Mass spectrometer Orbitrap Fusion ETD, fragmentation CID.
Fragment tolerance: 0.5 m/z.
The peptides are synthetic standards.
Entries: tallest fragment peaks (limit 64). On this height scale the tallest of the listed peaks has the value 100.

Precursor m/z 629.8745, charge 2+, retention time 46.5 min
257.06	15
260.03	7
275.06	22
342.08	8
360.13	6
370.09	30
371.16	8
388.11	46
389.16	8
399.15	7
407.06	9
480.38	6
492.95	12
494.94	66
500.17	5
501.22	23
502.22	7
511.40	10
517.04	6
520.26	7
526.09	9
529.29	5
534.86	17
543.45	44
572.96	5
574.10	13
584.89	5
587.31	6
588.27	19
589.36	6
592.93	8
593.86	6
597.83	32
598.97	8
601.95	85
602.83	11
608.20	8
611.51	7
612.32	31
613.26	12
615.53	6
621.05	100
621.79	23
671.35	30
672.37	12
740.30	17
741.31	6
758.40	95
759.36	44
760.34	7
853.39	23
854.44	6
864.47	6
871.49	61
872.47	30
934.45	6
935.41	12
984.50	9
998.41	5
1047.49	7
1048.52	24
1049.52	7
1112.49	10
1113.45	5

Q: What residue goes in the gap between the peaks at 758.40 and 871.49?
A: A gap of 113.09 fits leucine or isoleucine (L/I), residue mass 113.08.

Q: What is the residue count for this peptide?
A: It contains 11 residues.

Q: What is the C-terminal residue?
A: Residue: lysine (K).

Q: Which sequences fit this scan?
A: {"(+26.02)-M(+15.99)TLISPSVLKK": "90%"}

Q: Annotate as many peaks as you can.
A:
257.06  b2-H2O
275.06  b2 or y2
360.13  a3
370.09  b3-H2O
388.11  b3
389.16  b3 isotope
492.95  y9++
501.22  b4
502.22  b4 isotope
543.45  y10++
588.27  b5
589.36  b5 isotope
621.05  parent-H2O++
671.35  y6
672.37  y6 isotope
740.30  y7-H2O
758.40  y7
759.36  y7 isotope
853.39  b8-H2O
871.49  y8
872.47  y8 isotope
984.50  b9 or y9
1112.49  b10
1113.45  b10 isotope